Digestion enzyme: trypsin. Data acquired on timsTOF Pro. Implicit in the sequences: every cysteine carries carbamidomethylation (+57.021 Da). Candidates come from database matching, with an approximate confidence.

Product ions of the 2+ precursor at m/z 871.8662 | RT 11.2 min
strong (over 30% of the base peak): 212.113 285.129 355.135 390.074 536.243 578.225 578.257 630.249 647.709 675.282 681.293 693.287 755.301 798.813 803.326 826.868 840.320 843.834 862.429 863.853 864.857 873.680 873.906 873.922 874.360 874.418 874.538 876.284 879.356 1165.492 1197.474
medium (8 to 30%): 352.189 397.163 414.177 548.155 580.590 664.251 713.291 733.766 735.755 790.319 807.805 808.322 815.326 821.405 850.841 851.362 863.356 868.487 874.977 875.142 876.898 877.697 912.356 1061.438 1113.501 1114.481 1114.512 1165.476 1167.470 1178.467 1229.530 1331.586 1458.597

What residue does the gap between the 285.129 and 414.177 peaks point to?
A gap of 129.048 fits glutamate (E), residue mass 129.043.

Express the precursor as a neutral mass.
It comes to 1741.718 Da, via (m/z − 1.00728) × 2.

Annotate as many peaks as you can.
- b2, 285.13
- b3, 414.18
- int DTYR, 536.24
- y5, 578.26
- b5, 630.25
- b11 2+, 675.28
- y6, 693.29
- b6-H2O, 713.29
- b12 2+, 755.30
- b13-NH3 2+, 790.32
- b13 2+, 798.81
- y13 2+, 803.33
- precursor-NH3 2+, 863.36
- precursor-NH3 2+ isotope, 863.85
- y9, 1113.50
- y9 isotope, 1114.51
- b9, 1165.49
- b11-H2O, 1331.59
- y12, 1458.60

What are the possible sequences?
* HFETDTYRDPSCSK (prob. 99%)

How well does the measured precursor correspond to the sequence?
The deviation from the calculated m/z of 871.8756 is -10.8 ppm.

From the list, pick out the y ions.
y5, y6, y9, y12 and y13.

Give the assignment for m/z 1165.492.
The identity of the m/z 1165.492 peak is b9: the first 9 residues (HFETDTYRD), charge 1+.